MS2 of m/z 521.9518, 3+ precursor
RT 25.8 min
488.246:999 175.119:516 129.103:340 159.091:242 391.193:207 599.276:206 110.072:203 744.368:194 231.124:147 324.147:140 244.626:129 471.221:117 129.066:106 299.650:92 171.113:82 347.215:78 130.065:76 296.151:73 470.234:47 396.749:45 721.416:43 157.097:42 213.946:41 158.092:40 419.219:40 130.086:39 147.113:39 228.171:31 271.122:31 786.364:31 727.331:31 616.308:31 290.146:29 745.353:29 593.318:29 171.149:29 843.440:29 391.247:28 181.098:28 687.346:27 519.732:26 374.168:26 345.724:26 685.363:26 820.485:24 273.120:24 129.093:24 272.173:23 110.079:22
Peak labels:
- y4, 488.246
- y1, 175.119
- internal-GV-CO, 129.103
- imm W, 159.091
- y3, 391.193
- y5-NH3, 599.276
- imm H, 110.072
- y7, 744.368
- internal-HW, 324.147
- y4²⁺, 244.626
- y4-NH3, 471.221
- internal-GA, 129.066
- y5-H2O²⁺, 299.650
- internal-LG, 171.113
- b3-H2O, 347.215
- internal-HW-CO, 296.151
- y4-H2O, 470.234
- b6, 721.416
- internal-GV, 157.097
- y1-NH3, 158.092
- b2, 228.171
- y7-NH3, 727.331
- y5, 616.308
- y2, 290.146
- y8, 843.440
- y6, 687.346
- y3-NH3, 374.168
- b7, 820.485
- y2-NH3, 273.120
Candidate: VKHWLGVGAQPTDR 0.98
PTMs: none
Backbone bonds with an ion: 9 of 13
Measured neutral mass: 1562.834 Da

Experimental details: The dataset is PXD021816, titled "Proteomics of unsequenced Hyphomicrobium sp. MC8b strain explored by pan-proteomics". Biological source: Hyphomicrobium sp. MC8b. Recorded for this sample: strain: MC8b; material: cells; medium: mineral minimal medium; time: exponential phase; genome: PRJEB40967. The protease here was trypsin. Measured on Q Exactive HF.